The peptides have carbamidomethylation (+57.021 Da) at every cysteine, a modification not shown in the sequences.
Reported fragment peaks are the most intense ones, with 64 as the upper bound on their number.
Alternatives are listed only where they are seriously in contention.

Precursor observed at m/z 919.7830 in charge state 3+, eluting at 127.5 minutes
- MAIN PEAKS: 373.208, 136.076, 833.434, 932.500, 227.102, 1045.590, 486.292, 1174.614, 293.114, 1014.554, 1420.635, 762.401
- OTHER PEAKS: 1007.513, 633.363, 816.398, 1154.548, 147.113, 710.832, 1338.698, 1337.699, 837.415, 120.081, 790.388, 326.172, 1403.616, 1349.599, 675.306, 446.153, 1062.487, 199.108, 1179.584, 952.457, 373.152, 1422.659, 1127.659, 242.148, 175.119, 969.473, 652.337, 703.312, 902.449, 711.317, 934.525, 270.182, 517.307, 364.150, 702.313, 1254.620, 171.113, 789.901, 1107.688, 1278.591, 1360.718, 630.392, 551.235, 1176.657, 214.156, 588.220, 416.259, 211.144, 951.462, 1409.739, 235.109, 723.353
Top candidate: QLSYNNINDTDAAYELVAEFLPEK, 99%
PTMs: none
Chemical formula: C123H185N29O43
Calculated mass: 2756.3181 Da
Precursor error: +3.3 ppm
Cleavages seen: 12 of 23
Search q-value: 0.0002
Precursor neutral mass: 2756.327 Da
Order not shown by the fragments: Q1-L2, S3-D9, T10-A12, Y14-E15, P22-E23
Matched peaks: 120.081 [imm(F)], 136.076 [imm(Y)], 147.113 [y1], 171.113 [int. VA], 199.108 [int. PE-CO], 211.144 [int. LP], 214.156 [a2], 227.102 [int. PE], 235.109 [int. AY], 242.148 [b2], 293.114 [int. YE], 364.150 [int. AYE], 373.208 [y3], 446.153 [int. NDTD], 486.292 [y4], 633.363 [y5], 702.313 [b6-H2O], 703.312 [b6-NH3], 762.401 [y6], 816.398 [b7-NH3], 833.434 [y7], 932.500 [y8], 1045.590 [y9], 1062.487 [b9], 1337.699 [y11], 1338.698 [y11 M+1], 1349.599 [b12], 1403.616 [b13-NH3], 1420.635 [b13]
Further peaks fit a co-eluting peptide: TGTAGYIASFPIPEVVM[+15.9949]GINAFETGAK (3+), giving 837.415 [y8], 969.473 [b10], 1007.513 [y10], 1154.548 [y11]

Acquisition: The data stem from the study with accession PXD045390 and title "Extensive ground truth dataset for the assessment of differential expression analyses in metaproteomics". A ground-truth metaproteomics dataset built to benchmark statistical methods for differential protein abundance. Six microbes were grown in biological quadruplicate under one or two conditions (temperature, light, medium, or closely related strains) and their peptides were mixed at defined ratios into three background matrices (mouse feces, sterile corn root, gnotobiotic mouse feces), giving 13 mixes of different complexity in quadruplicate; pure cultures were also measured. Enzyme used for proteolysis: trypsin. The mass spectrometer used was Orbitrap Exploris 480, with HCD as the fragmentation method.